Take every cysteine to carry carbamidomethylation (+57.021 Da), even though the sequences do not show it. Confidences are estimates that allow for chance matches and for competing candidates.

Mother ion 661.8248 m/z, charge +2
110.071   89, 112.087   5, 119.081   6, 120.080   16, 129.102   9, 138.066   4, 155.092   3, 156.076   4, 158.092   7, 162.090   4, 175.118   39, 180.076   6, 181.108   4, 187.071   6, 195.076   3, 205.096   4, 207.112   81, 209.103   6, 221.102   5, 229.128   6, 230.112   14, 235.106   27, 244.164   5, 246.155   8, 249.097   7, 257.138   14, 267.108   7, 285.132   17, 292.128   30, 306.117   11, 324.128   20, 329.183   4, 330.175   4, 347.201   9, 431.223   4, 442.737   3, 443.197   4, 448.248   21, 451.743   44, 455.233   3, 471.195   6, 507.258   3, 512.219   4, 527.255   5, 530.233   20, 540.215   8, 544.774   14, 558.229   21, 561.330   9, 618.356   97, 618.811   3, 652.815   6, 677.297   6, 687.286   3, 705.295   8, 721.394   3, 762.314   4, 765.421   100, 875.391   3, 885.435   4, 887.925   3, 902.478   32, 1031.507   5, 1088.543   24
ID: SFGEHFGITTAR - high, 99%
Mods: none; Molecular formula: C59H87N17O18; Precursor mass error: -4.9 ppm; Matched intensity: 89%; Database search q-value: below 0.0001; Measured neutral mass: 1321.635 Da; Residues the ladder does not order: S1-F2
Annotated peaks: y1 at 175.118; y2 at 246.155; y3 at 347.201; y4 at 448.248; y5 at 561.330; y6 at 618.356; y7 at 765.421; y8 at 902.478; y8²⁺ at 451.743; y10 at 1088.543; y10²⁺ at 544.774; b2 at 235.106; b3 at 292.128; b5 at 558.229; b6 at 705.295; b7 at 762.314; b8 at 875.391; y1-NH3 at 158.092; y2-NH3 at 229.128; y3-NH3 at 330.175; y4-NH3 at 431.223; y8-H2O²⁺ at 442.737; y9-H2O²⁺ at 507.258; b5-H2O at 540.215; b6-H2O at 687.286; a2 at 207.112; a5 at 530.233; a6 at 677.297; parent-H2O²⁺ at 652.815; internal GE at 187.071; internal FG at 205.096; internal EH-H2O at 249.097; internal HF-CO at 257.138; internal EH at 267.108; internal HF at 285.132; internal GEH-H2O at 306.117; internal GEH at 324.128; internal FGEH at 471.195; imm H at 110.071; imm R-NH3 at 112.087; imm F at 120.080

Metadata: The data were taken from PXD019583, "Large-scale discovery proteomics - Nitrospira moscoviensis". The sample comes from Nitrospira moscoviensis. Protease used: trypsin. The measurements were made on Q Exactive.